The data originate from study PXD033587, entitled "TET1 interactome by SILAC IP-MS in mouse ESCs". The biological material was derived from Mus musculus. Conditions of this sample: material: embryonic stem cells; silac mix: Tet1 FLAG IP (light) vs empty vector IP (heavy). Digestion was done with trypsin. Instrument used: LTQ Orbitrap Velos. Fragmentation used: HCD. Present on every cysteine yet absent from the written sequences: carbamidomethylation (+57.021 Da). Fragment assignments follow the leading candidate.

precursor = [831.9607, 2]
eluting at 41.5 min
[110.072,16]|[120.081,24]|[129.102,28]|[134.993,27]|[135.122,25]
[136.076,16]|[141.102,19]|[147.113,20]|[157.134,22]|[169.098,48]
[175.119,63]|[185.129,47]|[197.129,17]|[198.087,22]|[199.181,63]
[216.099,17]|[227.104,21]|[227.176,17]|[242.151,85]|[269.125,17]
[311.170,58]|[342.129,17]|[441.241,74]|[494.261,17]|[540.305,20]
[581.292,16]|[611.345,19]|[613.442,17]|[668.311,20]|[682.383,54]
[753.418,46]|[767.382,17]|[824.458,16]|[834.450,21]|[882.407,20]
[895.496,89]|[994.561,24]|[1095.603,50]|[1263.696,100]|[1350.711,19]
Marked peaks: y5 (441.24), y6 (540.31), y7 (611.35), y8 (682.38), y9 (753.42), y10 (824.46), y11 (895.50), y12 (994.56), y13 (1095.60), y15 (1263.70), y16 (1350.71), b2 (185.13), b3 (242.15), y1-H2O (135.12), a2 (157.13), internal-PA-CO (141.10), internal-PA (169.10), internal-GAS-H2O (198.09), internal-GAS (216.10)
Candidate: LAGASPATVAAAAAVGSGSK[Label:13C(6)]
Confidence: confident, 99%
Calculated monoisotopic mass: 1661.9044 Da
Precursor mass error: +1.5 ppm
Intensity explained: 60%
Neutral mass: 1661.907 Da